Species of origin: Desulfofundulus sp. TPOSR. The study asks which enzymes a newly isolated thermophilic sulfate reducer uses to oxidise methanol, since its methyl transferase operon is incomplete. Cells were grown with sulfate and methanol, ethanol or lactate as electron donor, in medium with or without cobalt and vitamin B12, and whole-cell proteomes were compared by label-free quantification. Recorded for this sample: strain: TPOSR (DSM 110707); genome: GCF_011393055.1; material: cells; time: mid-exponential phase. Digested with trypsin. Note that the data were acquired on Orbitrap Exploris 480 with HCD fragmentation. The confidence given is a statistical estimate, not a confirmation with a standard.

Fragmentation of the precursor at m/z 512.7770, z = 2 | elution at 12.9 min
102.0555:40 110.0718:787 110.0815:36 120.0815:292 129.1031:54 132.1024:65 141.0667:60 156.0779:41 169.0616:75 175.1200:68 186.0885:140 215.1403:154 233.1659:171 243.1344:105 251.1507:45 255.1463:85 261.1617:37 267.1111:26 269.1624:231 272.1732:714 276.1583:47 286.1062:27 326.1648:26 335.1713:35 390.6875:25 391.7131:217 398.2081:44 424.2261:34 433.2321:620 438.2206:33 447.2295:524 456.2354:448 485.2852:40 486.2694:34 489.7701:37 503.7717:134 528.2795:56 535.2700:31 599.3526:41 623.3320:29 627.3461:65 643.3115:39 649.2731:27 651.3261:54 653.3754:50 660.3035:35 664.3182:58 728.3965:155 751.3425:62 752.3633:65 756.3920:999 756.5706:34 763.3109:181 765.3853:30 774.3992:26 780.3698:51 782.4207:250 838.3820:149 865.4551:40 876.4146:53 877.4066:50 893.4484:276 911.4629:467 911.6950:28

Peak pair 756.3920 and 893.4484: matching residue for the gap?
The gap equals 137.0564 and corresponds to histidine (H), which has a residue mass of 137.0589.

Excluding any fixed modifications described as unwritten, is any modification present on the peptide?
None.

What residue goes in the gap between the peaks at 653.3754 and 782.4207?
The interval measures 129.0453 and matches glutamate (E), residue mass 129.0426.

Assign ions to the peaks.
102.06,imm. E
110.07,imm. H
132.10,y(1)+
215.14,a(2)+
243.13,b(2)+
251.15,y(2)-H2O+
267.11,int(EH)
269.16,y(2)+
391.71,y(6)++
398.21,y(3)+
438.22,b(7)-H2O++
447.23,b(7)++
456.24,y(7)++
503.77,parent-H2O++
528.28,b(4)+
599.35,a(5)+
627.35,b(5)+
653.38,y(5)+
728.40,a(6)+
756.39,b(6)+
765.39,y(6)-NH3+
782.42,y(6)+
865.46,a(7)+
893.45,b(7)+
911.46,y(7)+

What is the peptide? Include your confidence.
{"IEERVEHL": 0.99}

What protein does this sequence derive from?
Aminodeoxyfutalosine synthase (mqnE, A0A1M6J679, Desulfofundulus thermosubterraneus), residues 228 to 235; the same sequence is also encoded elsewhere (other genes: 1).

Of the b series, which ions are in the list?
b2, b4, b5, b6 and b7.

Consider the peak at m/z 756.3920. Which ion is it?
For m/z 756.3920, the assignment is b(6)+: the first 6 residues (IEERVE), charge 1+.

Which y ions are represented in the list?
y1, y2, y3, y5, y6 and y7.